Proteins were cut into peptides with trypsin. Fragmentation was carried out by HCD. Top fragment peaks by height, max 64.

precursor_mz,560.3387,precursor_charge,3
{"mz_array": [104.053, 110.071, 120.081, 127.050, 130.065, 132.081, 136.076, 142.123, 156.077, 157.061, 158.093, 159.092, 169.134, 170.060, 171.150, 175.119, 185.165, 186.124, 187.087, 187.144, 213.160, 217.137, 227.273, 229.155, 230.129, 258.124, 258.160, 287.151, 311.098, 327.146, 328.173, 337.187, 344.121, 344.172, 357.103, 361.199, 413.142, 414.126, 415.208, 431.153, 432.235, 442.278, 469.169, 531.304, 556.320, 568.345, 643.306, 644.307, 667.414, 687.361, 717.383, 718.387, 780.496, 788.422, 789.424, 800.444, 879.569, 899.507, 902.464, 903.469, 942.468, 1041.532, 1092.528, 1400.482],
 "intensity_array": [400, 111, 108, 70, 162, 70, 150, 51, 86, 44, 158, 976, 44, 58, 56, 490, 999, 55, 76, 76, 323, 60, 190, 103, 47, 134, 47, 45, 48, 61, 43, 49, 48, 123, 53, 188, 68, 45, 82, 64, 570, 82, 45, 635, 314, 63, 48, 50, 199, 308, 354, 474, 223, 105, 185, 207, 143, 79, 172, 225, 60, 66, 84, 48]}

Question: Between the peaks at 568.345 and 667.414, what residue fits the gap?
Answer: For a gap of 99.069, the match is valine (V), with residue mass 99.068.

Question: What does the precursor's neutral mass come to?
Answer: First m/z − 1.00728, then × 3: 1677.994 Da.

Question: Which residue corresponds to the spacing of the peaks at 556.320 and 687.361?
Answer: The spacing comes out at 131.041. That corresponds to methionine (M), residue mass 131.040.

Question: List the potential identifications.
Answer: ATGKPLVLVLMNGRPL (99%)

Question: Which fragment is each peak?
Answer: [(104.05, "imm. M"), (229.16, "y2"), (442.28, "y4"), (556.32, "y5"), (568.35, "b6"), (667.41, "b7"), (687.36, "y6"), (780.50, "b8"), (800.44, "y7"), (879.57, "b9"), (899.51, "y8")]

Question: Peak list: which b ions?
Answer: b6, b7, b8 and b9.

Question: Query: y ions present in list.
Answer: y2, y4, y5, y6, y7 and y8.